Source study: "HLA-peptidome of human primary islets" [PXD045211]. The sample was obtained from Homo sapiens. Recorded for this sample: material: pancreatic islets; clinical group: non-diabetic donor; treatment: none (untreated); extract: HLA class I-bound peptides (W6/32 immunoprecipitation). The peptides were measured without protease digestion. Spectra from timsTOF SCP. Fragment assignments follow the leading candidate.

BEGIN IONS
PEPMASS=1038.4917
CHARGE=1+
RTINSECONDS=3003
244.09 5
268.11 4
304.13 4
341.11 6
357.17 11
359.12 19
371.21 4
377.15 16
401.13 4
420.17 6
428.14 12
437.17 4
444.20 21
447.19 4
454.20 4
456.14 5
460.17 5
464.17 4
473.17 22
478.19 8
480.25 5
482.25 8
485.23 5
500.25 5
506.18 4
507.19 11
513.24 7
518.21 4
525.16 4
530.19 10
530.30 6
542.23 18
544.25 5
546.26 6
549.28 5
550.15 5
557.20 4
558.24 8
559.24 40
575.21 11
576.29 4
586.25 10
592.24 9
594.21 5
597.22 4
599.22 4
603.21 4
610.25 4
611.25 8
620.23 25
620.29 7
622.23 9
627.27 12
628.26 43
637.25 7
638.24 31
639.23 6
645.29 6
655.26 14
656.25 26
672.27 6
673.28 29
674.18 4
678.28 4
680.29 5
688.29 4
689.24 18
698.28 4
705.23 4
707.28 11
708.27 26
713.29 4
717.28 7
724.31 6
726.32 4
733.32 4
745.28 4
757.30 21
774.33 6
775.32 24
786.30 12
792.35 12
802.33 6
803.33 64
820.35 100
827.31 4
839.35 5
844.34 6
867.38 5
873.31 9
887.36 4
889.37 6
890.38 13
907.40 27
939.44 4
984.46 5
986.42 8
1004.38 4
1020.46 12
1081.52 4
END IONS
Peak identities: int(NED-H2O) at 341.11, int(NED) at 359.12, int(DNF) at 377.15, b(4) at 444.20, int(DNFS) at 464.17, int(NEDN) at 473.17, y(4) at 480.25, int(EDNF) at 506.18, b(5) at 559.24, a(6) at 645.29, b(6)-H2O at 655.26, b(6)-NH3 at 656.25, b(6) at 673.28, y(6)-NH3 at 707.28, y(6) at 724.31, a(7) at 792.35, b(7)-H2O at 802.33, b(7)-NH3 at 803.33, b(7) at 820.35, b(8)-H2O at 889.37, b(8) at 907.40, parent-H2O at 1020.46
Top candidate: SLNEDNFSL
Estimated probability: 99%
Backbone bonds with an ion: 6 of 8; Protein match: WD repeat-containing protein 72 (WDR72, Q3MJ13); Position in protein: 833-841; Organism: Homo sapiens; Residues the ladder does not order: S1-N3